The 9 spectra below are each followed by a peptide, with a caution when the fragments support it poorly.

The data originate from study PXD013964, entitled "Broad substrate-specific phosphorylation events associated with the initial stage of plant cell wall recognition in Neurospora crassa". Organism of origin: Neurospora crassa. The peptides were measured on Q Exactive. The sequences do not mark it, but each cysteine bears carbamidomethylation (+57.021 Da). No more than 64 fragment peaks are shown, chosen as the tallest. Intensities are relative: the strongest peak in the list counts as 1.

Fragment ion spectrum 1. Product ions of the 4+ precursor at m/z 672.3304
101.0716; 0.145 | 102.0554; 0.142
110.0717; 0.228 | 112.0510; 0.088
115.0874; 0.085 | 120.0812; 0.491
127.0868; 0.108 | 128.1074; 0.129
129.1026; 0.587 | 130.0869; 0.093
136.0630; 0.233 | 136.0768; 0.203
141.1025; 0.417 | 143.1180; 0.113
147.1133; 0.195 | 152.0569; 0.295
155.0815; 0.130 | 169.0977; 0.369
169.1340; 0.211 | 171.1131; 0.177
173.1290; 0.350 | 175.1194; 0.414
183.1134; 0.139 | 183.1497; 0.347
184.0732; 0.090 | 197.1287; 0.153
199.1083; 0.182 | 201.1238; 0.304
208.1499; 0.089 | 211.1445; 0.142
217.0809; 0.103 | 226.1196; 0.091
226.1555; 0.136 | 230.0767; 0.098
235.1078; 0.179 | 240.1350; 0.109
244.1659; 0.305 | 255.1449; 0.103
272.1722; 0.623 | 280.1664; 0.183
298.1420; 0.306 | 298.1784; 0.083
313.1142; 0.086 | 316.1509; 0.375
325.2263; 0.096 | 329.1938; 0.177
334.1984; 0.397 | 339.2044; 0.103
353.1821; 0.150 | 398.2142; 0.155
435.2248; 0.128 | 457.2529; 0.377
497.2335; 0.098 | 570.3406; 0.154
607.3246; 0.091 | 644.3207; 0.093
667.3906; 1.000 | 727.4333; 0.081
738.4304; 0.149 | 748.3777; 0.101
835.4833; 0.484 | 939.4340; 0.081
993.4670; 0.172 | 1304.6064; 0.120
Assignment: unassigned

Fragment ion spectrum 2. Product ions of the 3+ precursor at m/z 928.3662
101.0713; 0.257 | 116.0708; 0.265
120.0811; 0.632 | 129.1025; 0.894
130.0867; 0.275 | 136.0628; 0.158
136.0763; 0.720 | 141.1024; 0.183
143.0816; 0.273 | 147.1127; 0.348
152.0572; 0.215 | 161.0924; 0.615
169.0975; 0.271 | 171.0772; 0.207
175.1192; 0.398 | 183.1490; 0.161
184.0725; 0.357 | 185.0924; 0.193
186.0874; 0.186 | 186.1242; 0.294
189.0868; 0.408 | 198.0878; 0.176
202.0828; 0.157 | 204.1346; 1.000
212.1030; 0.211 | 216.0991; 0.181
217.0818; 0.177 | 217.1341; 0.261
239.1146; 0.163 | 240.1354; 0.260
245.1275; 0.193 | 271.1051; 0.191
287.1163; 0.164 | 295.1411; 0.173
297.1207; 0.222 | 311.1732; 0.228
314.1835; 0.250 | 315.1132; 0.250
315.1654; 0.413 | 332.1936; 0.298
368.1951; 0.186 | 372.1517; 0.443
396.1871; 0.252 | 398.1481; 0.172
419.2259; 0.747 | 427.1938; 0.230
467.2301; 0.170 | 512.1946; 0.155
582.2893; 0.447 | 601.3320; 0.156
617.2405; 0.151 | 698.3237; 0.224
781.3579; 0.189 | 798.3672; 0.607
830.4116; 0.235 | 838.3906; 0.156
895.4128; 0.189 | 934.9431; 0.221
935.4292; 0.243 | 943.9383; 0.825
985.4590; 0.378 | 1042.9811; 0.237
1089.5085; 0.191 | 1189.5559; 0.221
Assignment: unknown

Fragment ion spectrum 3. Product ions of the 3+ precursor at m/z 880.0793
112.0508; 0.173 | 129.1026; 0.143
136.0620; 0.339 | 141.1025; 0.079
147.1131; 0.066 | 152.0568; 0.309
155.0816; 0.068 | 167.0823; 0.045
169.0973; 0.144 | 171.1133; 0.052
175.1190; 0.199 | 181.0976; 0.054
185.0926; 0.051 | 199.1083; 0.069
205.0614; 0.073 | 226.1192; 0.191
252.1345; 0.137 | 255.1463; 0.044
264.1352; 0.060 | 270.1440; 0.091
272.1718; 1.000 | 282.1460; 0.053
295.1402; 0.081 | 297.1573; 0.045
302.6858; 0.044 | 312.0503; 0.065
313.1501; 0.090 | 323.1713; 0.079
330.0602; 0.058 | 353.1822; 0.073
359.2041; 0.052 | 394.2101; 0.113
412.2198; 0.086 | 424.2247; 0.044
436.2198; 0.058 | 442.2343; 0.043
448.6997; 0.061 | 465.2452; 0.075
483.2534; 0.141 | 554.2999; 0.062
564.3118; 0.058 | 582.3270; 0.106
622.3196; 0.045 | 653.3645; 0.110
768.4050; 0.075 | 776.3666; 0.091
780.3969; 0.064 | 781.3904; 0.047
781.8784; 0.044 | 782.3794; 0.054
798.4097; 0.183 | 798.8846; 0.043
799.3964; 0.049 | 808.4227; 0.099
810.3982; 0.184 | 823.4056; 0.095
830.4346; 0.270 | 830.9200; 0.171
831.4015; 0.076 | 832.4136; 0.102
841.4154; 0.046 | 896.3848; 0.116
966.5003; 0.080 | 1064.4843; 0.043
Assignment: not identified

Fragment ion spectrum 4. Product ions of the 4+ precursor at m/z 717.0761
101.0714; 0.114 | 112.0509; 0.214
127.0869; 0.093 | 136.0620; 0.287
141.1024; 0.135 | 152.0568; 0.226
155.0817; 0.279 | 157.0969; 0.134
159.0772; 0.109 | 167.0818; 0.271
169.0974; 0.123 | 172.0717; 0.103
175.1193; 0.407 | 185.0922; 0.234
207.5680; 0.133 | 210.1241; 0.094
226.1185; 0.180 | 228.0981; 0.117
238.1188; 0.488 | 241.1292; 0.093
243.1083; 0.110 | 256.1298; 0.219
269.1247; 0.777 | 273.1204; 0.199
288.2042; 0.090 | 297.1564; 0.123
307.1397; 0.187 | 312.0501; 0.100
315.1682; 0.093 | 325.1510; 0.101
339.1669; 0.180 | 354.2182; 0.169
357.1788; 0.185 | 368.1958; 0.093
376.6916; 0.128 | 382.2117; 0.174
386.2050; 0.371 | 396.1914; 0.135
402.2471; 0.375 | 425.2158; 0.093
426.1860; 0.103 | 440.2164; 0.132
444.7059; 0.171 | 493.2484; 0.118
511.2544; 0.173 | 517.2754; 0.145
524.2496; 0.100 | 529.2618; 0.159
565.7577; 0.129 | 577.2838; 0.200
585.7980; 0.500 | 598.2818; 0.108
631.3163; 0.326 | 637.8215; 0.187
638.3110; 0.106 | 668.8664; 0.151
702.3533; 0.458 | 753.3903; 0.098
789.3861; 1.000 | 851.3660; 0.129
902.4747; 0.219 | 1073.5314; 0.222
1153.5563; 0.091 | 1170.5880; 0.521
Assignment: none found

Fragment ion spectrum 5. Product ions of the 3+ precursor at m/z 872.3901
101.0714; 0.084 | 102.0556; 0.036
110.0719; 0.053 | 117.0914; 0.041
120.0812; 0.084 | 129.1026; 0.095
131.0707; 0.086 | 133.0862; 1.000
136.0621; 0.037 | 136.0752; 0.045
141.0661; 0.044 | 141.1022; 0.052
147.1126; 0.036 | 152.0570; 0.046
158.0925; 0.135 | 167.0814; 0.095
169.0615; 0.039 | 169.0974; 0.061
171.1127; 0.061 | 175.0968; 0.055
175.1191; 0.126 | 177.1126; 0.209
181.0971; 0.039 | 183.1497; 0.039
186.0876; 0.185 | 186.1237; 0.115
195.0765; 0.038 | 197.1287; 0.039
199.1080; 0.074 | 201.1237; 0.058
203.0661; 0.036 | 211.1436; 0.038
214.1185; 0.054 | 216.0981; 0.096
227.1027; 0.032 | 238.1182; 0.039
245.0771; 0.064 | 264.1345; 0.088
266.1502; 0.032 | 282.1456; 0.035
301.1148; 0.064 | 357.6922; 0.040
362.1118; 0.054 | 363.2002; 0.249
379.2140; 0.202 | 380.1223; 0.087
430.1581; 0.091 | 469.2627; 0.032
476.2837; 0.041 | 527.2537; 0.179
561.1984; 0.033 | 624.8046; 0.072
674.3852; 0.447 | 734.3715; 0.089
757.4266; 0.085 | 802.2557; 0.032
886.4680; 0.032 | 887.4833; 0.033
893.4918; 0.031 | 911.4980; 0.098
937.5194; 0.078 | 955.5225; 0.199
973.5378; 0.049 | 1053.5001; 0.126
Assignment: none found

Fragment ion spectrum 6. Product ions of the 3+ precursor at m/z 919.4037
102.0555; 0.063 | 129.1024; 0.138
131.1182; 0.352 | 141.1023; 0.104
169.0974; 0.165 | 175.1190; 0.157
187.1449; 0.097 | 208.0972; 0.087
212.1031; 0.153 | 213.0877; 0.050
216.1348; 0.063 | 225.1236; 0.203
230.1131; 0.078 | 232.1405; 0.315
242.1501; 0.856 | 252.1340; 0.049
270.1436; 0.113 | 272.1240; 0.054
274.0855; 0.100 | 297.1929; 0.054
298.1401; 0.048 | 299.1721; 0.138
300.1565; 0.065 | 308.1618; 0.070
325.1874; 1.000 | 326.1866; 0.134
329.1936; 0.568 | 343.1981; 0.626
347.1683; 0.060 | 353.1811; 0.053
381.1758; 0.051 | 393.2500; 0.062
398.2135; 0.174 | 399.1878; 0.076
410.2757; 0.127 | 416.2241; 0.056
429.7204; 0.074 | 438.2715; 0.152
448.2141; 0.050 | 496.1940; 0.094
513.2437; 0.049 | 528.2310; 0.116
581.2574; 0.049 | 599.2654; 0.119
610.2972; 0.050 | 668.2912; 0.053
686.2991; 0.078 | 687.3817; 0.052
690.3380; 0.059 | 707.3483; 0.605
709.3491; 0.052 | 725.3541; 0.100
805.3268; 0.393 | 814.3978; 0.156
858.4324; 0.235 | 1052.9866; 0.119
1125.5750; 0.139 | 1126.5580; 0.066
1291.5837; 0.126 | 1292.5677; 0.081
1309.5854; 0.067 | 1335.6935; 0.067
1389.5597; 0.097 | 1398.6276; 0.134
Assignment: no reliable match

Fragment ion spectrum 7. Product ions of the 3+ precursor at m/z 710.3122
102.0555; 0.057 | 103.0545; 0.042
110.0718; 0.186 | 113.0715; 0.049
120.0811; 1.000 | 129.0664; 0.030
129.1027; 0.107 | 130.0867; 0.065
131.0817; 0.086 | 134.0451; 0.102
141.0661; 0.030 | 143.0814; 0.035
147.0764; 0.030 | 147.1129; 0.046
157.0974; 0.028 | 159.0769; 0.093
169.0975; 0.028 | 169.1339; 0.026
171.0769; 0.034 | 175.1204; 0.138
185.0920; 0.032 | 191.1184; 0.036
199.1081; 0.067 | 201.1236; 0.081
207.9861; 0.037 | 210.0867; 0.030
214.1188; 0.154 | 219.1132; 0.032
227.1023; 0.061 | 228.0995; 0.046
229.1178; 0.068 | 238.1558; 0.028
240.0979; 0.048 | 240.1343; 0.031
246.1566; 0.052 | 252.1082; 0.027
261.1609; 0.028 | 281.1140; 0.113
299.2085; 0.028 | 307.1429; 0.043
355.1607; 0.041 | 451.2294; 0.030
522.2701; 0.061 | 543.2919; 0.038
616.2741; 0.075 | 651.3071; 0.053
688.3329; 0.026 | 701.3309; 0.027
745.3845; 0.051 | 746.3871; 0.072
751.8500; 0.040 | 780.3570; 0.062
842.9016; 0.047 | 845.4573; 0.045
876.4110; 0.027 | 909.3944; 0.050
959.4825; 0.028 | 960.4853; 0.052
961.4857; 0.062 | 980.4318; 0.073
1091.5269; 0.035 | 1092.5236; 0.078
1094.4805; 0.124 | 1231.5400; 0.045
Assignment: ASSTS[Phospho]LTGLHNAEEEAFER (more likely than not); else ASS[Phospho]TSLTGLHNAEEEAFER (less likely)
Fragment assignments for the first candidate: 102.0555 is Imm-E, 110.0718 is Imm-H, 120.0811 is Imm-F, 131.0817 is a2+, 141.0661 is b2-H2O+, 159.0769 is b2+, 175.1204 is y1+, 191.1184 is AF-CO internal, 219.1132 is AF internal, 228.0995 is b3-H2O+, 252.1082 is HN internal, 451.2294 is y3+, 522.2701 is y4+, 616.2741 is y10++, 651.3071 is y5+, 701.3309 is y12++, 751.8500 is y13++, 780.3570 is y6+, 842.9016 is y15-H3PO4++, 909.3944 is y7+, 980.4318 is y8+, 1094.4805 is y9+, 1231.5400 is y10+

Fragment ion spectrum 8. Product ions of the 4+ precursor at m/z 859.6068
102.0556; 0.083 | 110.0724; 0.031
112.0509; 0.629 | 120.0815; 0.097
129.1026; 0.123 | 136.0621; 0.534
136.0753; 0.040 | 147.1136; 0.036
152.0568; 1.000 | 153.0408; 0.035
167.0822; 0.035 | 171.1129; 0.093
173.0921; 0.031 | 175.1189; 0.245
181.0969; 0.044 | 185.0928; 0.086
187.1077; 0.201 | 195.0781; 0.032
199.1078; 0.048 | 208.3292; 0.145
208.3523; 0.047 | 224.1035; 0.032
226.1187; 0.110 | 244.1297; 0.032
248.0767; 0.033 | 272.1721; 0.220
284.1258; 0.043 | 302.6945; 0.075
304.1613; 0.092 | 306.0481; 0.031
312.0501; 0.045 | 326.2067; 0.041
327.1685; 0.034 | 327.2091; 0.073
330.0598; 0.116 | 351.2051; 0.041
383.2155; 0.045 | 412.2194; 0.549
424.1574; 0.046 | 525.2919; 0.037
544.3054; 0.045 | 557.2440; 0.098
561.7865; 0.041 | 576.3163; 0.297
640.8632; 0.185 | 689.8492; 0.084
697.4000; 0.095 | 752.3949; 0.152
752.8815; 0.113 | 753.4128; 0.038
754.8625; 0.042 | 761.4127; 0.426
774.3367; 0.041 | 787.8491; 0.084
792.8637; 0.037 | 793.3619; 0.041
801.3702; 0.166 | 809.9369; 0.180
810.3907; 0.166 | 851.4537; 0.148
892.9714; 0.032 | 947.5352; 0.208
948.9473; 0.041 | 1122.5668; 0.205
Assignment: none found

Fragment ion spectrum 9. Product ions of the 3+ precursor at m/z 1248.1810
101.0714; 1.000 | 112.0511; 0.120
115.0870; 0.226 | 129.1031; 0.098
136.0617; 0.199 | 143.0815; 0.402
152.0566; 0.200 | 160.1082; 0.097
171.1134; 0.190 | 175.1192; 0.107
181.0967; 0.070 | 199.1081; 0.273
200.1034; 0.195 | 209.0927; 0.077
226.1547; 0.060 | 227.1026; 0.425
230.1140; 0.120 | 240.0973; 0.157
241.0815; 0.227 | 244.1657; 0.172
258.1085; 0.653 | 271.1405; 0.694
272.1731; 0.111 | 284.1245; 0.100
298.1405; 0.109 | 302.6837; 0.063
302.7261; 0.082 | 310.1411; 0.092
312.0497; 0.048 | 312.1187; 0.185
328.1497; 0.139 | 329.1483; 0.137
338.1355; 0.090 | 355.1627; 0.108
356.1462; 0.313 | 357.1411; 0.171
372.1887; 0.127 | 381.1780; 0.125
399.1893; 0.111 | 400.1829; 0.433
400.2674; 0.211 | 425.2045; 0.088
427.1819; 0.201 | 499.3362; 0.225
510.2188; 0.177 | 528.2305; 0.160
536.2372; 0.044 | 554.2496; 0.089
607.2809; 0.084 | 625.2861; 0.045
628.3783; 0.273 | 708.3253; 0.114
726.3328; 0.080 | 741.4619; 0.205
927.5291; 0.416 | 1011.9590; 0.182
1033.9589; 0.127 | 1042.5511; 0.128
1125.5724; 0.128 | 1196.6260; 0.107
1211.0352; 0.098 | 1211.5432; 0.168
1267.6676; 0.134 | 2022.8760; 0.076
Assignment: no peptide assigned